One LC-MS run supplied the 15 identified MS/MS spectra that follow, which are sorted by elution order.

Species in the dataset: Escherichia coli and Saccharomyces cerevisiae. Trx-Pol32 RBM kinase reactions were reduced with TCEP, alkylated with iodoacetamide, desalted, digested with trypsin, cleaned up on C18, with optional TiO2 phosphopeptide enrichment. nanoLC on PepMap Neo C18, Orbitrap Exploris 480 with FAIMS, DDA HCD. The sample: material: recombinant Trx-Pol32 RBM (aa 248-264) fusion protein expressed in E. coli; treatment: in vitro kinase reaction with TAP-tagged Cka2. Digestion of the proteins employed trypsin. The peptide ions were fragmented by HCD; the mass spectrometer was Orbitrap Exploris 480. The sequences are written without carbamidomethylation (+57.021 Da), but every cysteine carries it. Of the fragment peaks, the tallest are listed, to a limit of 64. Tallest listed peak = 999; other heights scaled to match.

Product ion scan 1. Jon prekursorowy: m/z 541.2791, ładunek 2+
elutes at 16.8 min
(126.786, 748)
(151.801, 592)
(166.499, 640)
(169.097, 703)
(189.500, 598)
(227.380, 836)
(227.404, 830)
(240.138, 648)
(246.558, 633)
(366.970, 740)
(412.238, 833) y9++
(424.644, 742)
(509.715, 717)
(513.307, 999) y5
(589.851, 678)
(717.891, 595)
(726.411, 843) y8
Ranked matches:
  EEPAAAPAPTK (probable)

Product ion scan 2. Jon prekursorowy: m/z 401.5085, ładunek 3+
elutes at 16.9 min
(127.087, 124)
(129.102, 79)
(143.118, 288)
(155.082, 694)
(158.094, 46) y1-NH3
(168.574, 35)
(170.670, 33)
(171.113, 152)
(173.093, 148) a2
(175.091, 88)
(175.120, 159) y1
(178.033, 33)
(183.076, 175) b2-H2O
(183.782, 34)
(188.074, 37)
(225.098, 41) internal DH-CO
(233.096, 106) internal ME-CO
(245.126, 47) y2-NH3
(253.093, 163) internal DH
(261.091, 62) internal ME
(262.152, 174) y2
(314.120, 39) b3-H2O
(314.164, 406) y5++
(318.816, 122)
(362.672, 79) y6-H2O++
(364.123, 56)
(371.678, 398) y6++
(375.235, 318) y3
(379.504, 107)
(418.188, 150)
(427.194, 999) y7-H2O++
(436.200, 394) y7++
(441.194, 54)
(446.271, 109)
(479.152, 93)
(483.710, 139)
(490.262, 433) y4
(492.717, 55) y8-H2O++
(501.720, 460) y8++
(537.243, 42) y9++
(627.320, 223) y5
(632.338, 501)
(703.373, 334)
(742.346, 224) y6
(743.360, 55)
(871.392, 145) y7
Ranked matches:
  EAMEDHDLSR (confident)

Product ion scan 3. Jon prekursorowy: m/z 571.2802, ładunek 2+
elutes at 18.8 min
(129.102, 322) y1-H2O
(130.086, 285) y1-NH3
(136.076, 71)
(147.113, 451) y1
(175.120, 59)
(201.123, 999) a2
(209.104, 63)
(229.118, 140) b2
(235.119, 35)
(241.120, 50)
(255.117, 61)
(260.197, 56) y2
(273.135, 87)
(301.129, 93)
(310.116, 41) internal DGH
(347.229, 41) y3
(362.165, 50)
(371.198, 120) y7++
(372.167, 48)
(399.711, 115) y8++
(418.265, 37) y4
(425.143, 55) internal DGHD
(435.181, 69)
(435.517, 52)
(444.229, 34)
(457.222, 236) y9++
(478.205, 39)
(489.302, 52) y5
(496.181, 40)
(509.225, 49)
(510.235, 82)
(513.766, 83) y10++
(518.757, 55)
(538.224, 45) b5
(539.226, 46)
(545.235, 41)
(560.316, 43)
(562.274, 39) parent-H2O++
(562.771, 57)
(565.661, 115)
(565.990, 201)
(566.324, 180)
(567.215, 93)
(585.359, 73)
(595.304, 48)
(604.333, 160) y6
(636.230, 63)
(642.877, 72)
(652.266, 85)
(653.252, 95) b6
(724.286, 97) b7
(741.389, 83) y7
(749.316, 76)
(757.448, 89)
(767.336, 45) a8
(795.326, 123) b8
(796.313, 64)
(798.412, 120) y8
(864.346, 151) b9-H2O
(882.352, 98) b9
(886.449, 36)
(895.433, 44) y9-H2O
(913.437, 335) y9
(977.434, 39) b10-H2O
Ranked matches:
  DIDGHDAASIK (confident)

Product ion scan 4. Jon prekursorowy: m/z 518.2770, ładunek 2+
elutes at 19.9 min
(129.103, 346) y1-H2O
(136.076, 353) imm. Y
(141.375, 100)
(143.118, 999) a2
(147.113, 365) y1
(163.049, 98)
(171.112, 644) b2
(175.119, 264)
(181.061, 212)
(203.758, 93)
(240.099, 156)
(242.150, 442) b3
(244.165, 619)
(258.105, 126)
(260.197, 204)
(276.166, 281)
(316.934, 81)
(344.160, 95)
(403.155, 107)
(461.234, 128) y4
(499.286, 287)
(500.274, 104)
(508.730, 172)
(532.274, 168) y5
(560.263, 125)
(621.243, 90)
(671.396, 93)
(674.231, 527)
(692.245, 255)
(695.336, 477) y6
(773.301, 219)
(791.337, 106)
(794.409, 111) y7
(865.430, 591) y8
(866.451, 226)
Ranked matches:
  AVAVYADQAK (confident)

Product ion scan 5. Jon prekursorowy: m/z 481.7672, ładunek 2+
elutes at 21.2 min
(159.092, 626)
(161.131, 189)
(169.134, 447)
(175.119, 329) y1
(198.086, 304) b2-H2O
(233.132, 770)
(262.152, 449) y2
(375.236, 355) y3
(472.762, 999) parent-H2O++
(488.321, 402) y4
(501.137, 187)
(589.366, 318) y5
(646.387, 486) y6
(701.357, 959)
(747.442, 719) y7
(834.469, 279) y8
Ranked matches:
  QSTGTLLSR (confident)

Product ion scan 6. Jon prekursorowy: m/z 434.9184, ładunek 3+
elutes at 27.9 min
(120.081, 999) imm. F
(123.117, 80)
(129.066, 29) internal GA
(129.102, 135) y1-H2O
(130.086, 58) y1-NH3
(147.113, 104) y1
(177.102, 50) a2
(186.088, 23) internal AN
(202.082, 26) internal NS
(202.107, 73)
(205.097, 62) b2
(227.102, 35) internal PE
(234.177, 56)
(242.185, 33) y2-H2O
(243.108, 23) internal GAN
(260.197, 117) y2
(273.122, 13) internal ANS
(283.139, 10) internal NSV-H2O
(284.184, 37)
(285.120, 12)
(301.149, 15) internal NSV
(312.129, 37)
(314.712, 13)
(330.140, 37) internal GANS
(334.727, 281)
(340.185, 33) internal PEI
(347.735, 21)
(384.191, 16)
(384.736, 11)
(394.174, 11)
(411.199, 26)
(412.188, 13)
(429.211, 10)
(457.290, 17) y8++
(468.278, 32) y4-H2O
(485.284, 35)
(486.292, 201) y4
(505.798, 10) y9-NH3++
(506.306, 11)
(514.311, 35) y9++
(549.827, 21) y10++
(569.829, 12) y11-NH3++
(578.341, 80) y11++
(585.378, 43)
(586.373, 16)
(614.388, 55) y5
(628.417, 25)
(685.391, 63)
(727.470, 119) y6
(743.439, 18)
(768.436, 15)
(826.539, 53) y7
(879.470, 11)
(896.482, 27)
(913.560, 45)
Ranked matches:
  FGANSVLKPEIK (confident)

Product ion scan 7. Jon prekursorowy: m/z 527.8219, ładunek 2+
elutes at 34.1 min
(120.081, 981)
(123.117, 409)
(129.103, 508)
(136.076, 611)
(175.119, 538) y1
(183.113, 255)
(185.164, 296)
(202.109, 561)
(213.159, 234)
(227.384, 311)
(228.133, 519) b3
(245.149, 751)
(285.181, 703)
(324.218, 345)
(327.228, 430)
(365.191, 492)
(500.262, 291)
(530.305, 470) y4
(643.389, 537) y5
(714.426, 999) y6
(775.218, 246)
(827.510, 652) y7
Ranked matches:
  AGVLALNIQR (confident)

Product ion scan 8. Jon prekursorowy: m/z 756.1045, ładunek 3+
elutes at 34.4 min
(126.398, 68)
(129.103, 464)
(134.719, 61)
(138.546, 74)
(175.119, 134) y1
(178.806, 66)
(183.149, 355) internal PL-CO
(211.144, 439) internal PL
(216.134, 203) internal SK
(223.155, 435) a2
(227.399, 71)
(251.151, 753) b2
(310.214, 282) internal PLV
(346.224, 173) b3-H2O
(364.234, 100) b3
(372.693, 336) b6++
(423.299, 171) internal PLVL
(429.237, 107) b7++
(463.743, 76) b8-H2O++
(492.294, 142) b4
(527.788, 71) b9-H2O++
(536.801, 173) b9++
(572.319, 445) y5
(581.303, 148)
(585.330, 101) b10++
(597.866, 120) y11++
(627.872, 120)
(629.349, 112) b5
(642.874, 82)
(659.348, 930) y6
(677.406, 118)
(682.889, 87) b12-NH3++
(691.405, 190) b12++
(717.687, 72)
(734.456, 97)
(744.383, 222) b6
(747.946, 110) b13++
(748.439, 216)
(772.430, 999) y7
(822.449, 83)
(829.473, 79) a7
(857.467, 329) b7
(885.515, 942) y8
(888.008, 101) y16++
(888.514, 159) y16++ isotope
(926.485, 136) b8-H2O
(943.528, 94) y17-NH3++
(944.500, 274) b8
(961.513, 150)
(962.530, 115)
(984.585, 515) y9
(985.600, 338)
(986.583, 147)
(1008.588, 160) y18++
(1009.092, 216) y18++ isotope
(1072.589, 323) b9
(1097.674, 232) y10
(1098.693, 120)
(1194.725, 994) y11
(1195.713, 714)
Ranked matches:
  HLLQHDLSKPLVLLSPQATR (confident)

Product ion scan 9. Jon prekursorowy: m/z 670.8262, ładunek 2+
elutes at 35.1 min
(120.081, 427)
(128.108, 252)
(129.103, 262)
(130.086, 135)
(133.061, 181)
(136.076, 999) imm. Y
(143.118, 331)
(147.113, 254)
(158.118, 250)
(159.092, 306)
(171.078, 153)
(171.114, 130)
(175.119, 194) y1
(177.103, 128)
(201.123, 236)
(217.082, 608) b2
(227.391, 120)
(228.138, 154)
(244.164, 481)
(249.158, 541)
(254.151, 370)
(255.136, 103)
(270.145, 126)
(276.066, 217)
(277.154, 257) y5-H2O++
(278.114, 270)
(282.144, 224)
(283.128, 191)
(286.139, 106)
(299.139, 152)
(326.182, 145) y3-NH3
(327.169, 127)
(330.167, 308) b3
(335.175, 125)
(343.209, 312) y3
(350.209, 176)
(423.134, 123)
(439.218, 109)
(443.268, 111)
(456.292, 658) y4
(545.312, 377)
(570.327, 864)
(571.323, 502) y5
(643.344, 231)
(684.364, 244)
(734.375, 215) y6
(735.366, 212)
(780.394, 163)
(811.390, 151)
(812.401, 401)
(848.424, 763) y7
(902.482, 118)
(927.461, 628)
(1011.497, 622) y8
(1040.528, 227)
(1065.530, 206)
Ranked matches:
  TDIYNYDLPAR (confident)

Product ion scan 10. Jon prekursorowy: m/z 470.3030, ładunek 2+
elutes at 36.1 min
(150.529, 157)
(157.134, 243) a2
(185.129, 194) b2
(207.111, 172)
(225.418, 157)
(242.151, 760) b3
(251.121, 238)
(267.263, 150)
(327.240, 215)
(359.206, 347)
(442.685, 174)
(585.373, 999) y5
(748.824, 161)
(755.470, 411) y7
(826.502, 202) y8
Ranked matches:
  IAGIPLTVR (confident)

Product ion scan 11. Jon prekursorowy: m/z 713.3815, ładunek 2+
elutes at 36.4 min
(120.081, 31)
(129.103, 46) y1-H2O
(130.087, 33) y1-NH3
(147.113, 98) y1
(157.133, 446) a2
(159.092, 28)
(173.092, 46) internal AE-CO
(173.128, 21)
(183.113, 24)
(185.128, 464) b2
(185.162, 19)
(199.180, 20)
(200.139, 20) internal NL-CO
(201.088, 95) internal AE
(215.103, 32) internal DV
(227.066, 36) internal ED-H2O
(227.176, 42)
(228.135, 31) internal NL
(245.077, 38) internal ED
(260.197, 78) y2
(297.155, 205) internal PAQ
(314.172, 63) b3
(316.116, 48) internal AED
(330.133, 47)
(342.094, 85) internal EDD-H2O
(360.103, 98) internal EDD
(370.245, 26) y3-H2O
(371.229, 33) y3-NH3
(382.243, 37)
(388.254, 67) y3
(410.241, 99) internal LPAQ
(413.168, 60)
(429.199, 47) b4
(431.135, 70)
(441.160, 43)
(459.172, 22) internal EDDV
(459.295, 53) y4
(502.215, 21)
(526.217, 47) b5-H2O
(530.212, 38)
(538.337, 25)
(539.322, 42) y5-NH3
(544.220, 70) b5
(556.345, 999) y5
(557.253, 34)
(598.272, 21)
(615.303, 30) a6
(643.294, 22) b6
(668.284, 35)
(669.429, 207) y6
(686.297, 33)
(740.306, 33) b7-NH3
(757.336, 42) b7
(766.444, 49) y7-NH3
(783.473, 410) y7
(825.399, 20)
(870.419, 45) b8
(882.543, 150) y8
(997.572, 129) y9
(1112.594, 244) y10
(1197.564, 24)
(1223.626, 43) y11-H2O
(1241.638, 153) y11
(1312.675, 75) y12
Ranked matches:
  LAEDDVNLPAQLK (confident)

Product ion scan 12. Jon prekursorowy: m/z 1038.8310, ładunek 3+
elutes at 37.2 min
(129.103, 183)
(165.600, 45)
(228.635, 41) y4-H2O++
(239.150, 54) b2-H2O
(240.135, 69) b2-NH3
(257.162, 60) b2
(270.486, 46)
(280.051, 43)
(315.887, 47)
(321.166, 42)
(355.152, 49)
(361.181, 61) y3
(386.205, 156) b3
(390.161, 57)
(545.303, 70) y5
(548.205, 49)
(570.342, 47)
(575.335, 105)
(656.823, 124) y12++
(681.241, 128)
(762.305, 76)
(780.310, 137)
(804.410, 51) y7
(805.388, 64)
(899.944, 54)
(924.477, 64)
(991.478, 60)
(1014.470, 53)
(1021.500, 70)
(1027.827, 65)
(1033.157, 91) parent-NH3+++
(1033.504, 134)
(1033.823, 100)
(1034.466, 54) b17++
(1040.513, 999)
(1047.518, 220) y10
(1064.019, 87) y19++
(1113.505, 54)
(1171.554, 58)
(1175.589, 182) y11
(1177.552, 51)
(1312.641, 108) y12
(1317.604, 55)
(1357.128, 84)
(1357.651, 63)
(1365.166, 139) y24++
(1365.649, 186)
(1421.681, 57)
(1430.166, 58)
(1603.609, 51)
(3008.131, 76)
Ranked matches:
  KQEPYENVTLDVEEQHQGSVMQALGER (probable)

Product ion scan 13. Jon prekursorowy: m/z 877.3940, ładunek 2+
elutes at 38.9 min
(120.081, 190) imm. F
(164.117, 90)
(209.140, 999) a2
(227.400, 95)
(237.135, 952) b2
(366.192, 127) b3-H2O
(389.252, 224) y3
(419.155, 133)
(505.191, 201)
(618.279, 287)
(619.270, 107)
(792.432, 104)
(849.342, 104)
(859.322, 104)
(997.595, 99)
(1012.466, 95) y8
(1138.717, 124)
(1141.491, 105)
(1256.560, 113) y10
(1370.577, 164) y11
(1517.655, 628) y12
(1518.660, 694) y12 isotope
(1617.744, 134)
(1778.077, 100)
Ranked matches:
  HVFNDEMTEFDLTR (probable)

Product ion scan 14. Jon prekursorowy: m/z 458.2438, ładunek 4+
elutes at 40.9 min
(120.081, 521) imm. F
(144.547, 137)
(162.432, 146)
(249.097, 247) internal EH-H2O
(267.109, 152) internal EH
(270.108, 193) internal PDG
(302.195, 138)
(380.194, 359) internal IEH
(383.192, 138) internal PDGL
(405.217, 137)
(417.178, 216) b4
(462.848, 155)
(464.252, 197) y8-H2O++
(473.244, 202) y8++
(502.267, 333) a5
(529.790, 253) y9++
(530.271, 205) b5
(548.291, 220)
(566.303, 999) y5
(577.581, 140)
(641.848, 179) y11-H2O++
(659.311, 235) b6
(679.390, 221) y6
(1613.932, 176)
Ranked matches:
  FPDGLELIEHIPQGHK (probable)

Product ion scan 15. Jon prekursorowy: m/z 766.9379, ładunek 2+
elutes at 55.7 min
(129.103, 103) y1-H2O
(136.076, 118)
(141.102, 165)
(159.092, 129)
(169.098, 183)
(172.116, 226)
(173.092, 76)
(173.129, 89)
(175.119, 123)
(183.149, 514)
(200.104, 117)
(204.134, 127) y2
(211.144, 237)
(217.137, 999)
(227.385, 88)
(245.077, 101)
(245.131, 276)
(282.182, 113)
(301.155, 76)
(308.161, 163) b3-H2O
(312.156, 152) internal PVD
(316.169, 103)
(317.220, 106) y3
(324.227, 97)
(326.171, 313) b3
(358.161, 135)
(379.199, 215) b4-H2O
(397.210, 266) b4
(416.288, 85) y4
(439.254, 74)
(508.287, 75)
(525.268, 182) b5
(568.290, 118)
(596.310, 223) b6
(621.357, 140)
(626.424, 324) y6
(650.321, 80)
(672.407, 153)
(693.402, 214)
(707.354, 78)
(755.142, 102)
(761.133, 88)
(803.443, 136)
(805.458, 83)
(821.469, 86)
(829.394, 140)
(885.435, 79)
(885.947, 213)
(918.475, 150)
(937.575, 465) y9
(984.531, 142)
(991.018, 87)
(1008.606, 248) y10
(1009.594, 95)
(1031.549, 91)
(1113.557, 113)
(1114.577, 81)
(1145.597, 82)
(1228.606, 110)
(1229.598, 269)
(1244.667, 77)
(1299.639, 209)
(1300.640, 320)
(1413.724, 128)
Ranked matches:
  (pyro)-QLTAQAPVDPIVLGK (confident)